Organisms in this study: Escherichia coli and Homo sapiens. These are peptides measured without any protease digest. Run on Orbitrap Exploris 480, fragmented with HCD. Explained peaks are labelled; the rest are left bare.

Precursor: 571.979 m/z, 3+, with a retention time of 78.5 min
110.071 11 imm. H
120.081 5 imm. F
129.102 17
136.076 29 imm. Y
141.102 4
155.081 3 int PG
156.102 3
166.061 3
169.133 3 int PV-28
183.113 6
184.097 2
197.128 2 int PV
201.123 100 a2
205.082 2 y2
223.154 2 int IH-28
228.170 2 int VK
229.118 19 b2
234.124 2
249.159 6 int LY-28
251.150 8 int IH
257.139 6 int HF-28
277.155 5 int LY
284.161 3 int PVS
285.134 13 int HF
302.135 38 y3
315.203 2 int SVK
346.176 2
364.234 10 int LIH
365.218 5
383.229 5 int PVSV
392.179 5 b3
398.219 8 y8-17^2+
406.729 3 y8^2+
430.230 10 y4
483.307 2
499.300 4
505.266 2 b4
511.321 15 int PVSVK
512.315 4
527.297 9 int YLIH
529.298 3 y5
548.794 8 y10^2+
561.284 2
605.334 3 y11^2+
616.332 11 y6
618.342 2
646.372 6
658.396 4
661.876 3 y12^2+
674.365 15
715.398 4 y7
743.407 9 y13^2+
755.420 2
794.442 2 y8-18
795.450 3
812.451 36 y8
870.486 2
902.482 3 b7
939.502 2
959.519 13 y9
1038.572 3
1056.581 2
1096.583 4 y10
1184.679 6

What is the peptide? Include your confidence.
DLYLIHFPVSVKPGE - firm

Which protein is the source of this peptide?
Aldo-keto reductase family 1 member C1 (AKR1C1, Q04828, Homo sapiens), residues 112 to 126; the same sequence is also encoded elsewhere (other genes: 1).

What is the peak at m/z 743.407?
The m/z 743.407 peak is y13^2+, meaning the last 13 residues (YLIHFPVSVKPGE), charge 2+.

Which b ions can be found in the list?
b2, b3, b4 and b7.

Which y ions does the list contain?
y2, y3, y4, y5, y6, y7, y8, y9, y10, y11, y12 and y13.